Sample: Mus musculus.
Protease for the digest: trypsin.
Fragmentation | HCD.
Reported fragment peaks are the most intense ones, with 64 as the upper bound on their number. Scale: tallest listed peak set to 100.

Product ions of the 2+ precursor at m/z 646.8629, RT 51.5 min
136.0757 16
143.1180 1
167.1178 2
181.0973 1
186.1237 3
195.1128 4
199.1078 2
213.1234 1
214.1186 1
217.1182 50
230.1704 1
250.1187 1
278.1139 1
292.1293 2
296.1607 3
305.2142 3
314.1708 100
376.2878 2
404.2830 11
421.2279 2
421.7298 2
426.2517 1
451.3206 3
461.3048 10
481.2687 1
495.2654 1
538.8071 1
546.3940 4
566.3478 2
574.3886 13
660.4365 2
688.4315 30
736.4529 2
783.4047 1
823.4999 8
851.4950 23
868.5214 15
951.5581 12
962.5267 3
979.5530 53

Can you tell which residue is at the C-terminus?
Threonine, symbol T.

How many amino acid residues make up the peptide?
The peptide has 9 residues.

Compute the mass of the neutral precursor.
1291.711 Da, i.e. (m/z − 1.00728) × 2.

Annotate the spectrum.
136.0757 imm(Y), 167.1178 int. PP-CO, 195.1128 int. PP, 199.1078 y2-H2O, 217.1182 y2, 250.1187 int. NY-CO, 278.1139 int. NY, 292.1293 int. YQ, 296.1607 y3-H2O, 305.2142 cleaved tag, 314.1708 y3, 376.2878 a1, 404.2830 b1, 461.3048 b2, 546.3940 a3, 574.3886 b3, 660.4365 a4, 688.4315 b4, 823.4999 a5, 851.4950 b5, 951.5581 a6, 962.5267 b6-NH3, 979.5530 b6

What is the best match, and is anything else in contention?
(tmtpro)-VGINYQPPT (secure, 99%)

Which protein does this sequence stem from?
Tubulin alpha-1A chain (Tuba1a, P68369), residues 353 to 361 (other genes whose proteins hold it: 6).